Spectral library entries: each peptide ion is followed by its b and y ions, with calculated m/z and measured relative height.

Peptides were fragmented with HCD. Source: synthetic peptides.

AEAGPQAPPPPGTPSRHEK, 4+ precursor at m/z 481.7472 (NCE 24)
147.11 1 y1
201.09 11 b2
272.12 2 b3
276.16 1 y2
329.15 4 b4
369.20 3 y10+++
377.20 1 y6++
401.55 9 y11+++
426.20 2 b5
433.90 79 y12+++
456.24 1 y8++
457.58 1 y13+++
504.76 14 y9++
532.61 7 y15+++
551.62 1 y16+++
553.29 44 y10++
554.26 22 b6
575.30 2 y17+++
601.82 64 y11++
618.31 1 y18+++
625.29 21 b7
650.34 100 y12++
656.35 1 y5
685.86 10 y13++
722.35 2 b8
749.89 1 y14++
753.40 1 y6
911.47 1 y8
1008.52 2 y9
1105.57 3 y10
1202.63 1 y11

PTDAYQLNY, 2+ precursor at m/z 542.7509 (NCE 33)
182.08 74 y1
199.11 10 b2
296.12 49 y2
314.13 54 b3
385.17 100 b4
409.21 3 y3
537.27 2 y4
548.24 81 b5
676.29 74 b6
771.37 5 y6
789.38 17 b7
886.39 4 y7
903.42 4 b8

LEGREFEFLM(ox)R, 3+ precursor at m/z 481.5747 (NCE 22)
175.12 1 y1
218.12 2 y3++
243.13 16 b2
291.66 6 y4++
322.15 5 y2
366.69 2 b6++
429.71 1 y6++
431.21 10 b7++
435.24 11 y3
504.74 3 b8++
572.28 1 y8++
582.31 16 y4
585.30 1 b5
600.80 100 y9++
665.32 75 y10++
711.35 4 y5
732.37 3 b6
861.41 7 b7
1008.48 2 b8

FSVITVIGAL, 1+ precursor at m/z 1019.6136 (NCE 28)
203.14 13 y2
334.18 21 b3
373.24 30 y4
447.26 50 b4
548.31 41 b5
647.38 100 b6
760.46 35 b7
817.48 20 b8
888.52 39 b9

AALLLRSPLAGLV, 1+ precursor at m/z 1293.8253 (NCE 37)
143.08 5 b2
231.17 2 y2
256.17 100 b3
359.23 2 y4
369.25 55 b4
482.33 13 b5
569.37 15 y6
638.43 44 b6
656.40 4 y7
725.47 14 b7
812.50 6 y8
822.52 1 b8
925.58 3 y9
935.60 3 b9
1006.64 3 b10
1038.67 2 y10
1063.66 4 b11
1151.75 1 y11
1176.75 5 b12

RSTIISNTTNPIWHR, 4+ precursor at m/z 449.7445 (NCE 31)
175.12 19 y1
244.14 2 b2
312.18 14 y2
329.70 2 b6++
345.19 29 b3
354.70 9 y5++
411.72 5 y6++
458.27 100 b4
462.25 2 y7++
498.26 39 y3
512.77 6 y8++
571.36 22 b5
611.34 6 y4
613.31 11 y10++
658.39 4 b6
708.39 54 y5
772.43 4 b7
822.44 18 y6
923.48 11 y7
1024.53 5 y8

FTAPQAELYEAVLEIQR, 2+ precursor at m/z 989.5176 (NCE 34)
175.12 26 y1
249.12 8 b2
303.18 11 y2
320.16 1 b3
416.26 22 y3
545.30 20 y4
658.39 33 y5
745.35 1 b7
757.46 25 y6
828.49 49 y7
829.94 22 y14++
865.46 2 y15++
957.54 60 y8
1120.60 100 y9
1233.68 69 y10
1362.73 52 y11
1433.76 65 y12
1561.82 13 y13
1658.87 24 y14
1729.91 2 y15

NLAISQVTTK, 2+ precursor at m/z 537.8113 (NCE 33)
147.11 12 y1
228.13 83 b2
248.16 6 y2
299.17 50 b3
349.21 26 y3
388.73 1 y7++
412.26 2 b4
448.28 12 y4
576.34 7 y5
627.35 1 b6
776.45 75 y7
847.49 100 y8
960.57 1 y9

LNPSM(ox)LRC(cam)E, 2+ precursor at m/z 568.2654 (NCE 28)
148.06 1 y1
228.13 22 b2
308.09 3 y2
325.19 1 b3
406.18 1 y6++
454.70 100 y7++
464.19 4 y3
511.72 4 y8++
577.28 5 y4
724.31 6 y5
811.34 10 y6
828.44 1 b7
908.40 51 y7
1022.44 2 y8

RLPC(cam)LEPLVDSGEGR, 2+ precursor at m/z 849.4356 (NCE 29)
175.12 20 y1
232.14 33 y2
270.19 10 b2
418.20 5 y4
505.24 100 y5
527.28 6 b4
714.84 10 y13++
769.40 31 b6
929.47 27 y9
979.54 8 b8
1058.51 7 y10
1078.61 11 b9
1193.63 80 b10
1428.68 20 y13
1466.73 19 b13
1541.76 13 y14

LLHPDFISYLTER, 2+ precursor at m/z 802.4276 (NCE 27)
175.12 3 y1
227.18 1 b2
304.16 1 y2
364.23 87 b3
405.21 1 y3
461.29 1 b4
518.29 1 y4
576.31 2 b5
620.81 8 y10++
681.36 1 y5
689.34 62 y11++
723.38 1 b6
745.89 3 y12++
768.39 6 y6
836.47 2 b7
881.47 3 y7
923.50 1 b8
1028.54 7 y8
1086.56 1 b9
1143.57 6 y9
1199.65 1 b10
1240.62 100 y10
1377.68 2 y11
1429.74 1 b12

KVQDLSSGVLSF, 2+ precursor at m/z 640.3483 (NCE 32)
166.09 73 y1
253.12 100 y2
356.23 11 b3
366.20 5 y3
408.22 2 b8++
457.75 3 b9++
471.26 6 b4
557.81 5 b11++
584.34 11 b5
671.37 7 b6
758.40 5 b7
815.43 49 b8
914.49 89 b9
1027.58 31 b10
1114.61 3 b11